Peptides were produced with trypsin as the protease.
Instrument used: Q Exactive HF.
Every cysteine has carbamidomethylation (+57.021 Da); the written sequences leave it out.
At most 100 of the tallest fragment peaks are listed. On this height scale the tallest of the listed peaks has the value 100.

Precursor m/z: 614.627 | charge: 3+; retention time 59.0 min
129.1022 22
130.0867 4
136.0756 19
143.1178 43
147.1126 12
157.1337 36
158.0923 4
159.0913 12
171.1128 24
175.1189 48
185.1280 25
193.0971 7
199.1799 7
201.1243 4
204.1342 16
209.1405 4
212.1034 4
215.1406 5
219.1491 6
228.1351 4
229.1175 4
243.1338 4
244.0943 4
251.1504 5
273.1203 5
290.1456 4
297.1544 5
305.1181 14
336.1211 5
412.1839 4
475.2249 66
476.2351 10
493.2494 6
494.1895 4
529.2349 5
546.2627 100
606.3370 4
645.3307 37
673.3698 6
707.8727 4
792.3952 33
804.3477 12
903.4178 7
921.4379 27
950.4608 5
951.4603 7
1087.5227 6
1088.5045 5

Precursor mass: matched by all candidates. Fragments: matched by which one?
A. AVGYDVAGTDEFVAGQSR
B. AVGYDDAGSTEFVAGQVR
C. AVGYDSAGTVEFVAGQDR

Answer C: AVGYDSAGTVEFVAGQDR.

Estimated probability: 0.99
Marked peaks: 136.08 [Imm-Y]; 143.12 [a2]; 158.09 [y1-NH3]; 171.11 [b2]; 175.12 [y1]; 201.12 [int(TV)]; 228.14 [b3]; 229.12 [int(VE)]; 244.09 [int(QD)]; 273.12 [y2-NH3]; 290.15 [y2]; 336.12 [int(GYD)]; 475.22 [y4]; 529.23 [y5-NH3]; 546.26 [y5]; 645.33 [y6]; 792.40 [y7]; 804.35 [b9-H2O]; 903.42 [b10-H2O]; 921.44 [b10]